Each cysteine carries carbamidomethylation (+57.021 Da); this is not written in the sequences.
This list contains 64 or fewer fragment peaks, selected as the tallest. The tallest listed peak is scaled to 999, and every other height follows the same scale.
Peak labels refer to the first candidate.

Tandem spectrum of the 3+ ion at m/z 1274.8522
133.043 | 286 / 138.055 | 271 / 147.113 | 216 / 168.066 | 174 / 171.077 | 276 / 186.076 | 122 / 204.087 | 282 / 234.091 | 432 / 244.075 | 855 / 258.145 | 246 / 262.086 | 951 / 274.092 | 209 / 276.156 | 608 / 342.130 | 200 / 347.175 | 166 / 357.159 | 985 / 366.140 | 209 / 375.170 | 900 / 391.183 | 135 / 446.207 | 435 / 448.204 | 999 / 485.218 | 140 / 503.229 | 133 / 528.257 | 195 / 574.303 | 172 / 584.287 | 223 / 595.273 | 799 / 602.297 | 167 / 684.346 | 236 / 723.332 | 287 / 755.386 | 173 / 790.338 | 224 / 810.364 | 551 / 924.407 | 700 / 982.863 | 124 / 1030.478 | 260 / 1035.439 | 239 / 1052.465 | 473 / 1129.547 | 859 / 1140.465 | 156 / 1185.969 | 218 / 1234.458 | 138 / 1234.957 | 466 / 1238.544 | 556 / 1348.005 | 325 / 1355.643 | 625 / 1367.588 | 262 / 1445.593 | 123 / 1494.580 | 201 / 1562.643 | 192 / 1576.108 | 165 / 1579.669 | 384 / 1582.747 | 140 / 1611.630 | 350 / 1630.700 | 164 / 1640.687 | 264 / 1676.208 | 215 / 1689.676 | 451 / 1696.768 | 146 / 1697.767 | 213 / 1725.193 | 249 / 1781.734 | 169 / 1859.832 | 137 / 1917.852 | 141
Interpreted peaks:
147.113,y1
276.156,y2
391.183,y3
448.204,y4
595.273,y5
723.332,y6
810.364,y7
924.407,y8
1052.465,y9
1238.544,y10
1367.588,y11
1579.669,y13
790.338,y13++
1234.458,y20++
262.086,b2
375.170,b3
446.207,b4
503.229,b5
602.297,b6
1030.478,b10
1129.547,b11
1355.643,b13
1696.768,b16
1859.832,b17
258.145,y2-H2O
1035.439,y9-NH3
1562.643,y13-NH3
244.075,b2-H2O
357.159,b3-H2O
485.218,b5-H2O
584.287,b6-H2O
133.043,a1
234.091,a2
347.175,a3
574.303,a6
342.130,internal PED
1697.767,b16 M+1
First choice: CTIAGVAYGHVPEPEDYGCS(ph)PDEWQNSQFGDEK (confidence 98%)
Mods: phosphorylation on S20
Calculated monoisotopic mass: 3821.5287 Da
Mass error: +1.6 ppm
Matched intensity: 72%
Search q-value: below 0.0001
Species: Homo sapiens
Precursor neutral mass: 3821.535 Da
Order not shown by the fragments: C1-T2, A7-H10, P12-E13, P14-D16, G18-S20, P21-D22

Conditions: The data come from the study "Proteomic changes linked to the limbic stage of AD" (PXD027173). The analysed material came from Homo sapiens. Sample conditions: material: brain tissue, entorhinal cortex; clinical group: Alzheimer's disease (Braak stage III-IV); extract: Fe(III)-IMAC phosphopeptide enrichment. Proteins were subjected to digestion with trypsin. Tandem mass spectra were obtained on Q Exactive HF by means of HCD fragmentation.